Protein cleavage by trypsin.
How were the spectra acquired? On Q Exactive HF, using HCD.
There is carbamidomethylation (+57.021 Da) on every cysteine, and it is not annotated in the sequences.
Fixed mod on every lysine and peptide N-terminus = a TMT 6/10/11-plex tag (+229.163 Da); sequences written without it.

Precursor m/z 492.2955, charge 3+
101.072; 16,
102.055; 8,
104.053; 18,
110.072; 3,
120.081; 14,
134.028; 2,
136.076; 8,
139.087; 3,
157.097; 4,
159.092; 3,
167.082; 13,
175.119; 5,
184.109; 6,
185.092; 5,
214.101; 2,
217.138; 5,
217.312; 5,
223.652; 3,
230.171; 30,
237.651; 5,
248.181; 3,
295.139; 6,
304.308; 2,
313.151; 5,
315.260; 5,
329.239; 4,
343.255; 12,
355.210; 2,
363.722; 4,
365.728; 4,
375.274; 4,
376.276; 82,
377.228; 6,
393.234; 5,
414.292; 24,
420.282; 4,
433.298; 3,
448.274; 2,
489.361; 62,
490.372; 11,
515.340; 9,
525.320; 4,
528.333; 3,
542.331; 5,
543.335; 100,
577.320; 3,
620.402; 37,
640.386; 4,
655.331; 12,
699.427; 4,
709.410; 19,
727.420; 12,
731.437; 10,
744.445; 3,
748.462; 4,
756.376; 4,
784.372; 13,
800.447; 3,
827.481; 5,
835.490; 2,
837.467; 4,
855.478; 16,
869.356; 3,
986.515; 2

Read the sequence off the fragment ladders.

With m/z 492.2955 and charge 3+, the precursor has a neutral mass of 1473.865 Da.

y ladder from the C-terminus, baseline water + proton = 19.018:
y1 376.276: +357.258 = K(+229.16)
y2 489.361: +113.085 = L/I
y3 620.402: +131.041 = M
y4 748.462: +128.060 = Q
y5 835.490: +87.028 = S
Going from the last y ion to the whole peptide (MH+): 639.38 = residues left unassigned

In the b series, reading runs from the N-terminus and begins at a proton (1.007):
b1 343.255: +342.248 = L/I with the terminal +229.16
b2 414.292: +71.037 = A
b3 543.335: +129.043 = E
b4 640.386: +97.051 = P
b5 727.420: +87.034 = S
b6 855.478: +128.058 = Q
b7 986.515: +131.037 = M
(MH+ - H2O) less the final b ion: 470.35 = possibly K(+229.16) + L/I

Peptide matched to the spectrum: LAEPSQMLK, computed mass 1473.863 Da. The masses do not tell L from I, so that choice is not read from the ladders.

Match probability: 99%
Peak labels: 376.276 -> y1 | 489.361 -> y2 | 620.402 -> y3 | 748.462 -> y4 | 835.490 -> y5 | 343.255 -> b1 | 414.292 -> b2 | 543.335 -> b3 | 640.386 -> b4 | 727.420 -> b5 | 855.478 -> b6 | 986.515 -> b7 | 731.437 -> y4-NH3 | 525.320 -> b3-H2O | 709.410 -> b5-H2O | 837.467 -> b6-H2O | 315.260 -> a1 | 515.340 -> a3 | 699.427 -> a5 | 827.481 -> a6 | 157.097 -> int(PS-CO) | 167.082 -> int(PS-H2O) | 185.092 -> int(PS) | 295.139 -> int(PSQ-H2O) | 313.151 -> int(PSQ) | 101.072 -> imm(Q) | 102.055 -> imm(E) | 104.053 -> imm(M) | 230.171 -> intact tag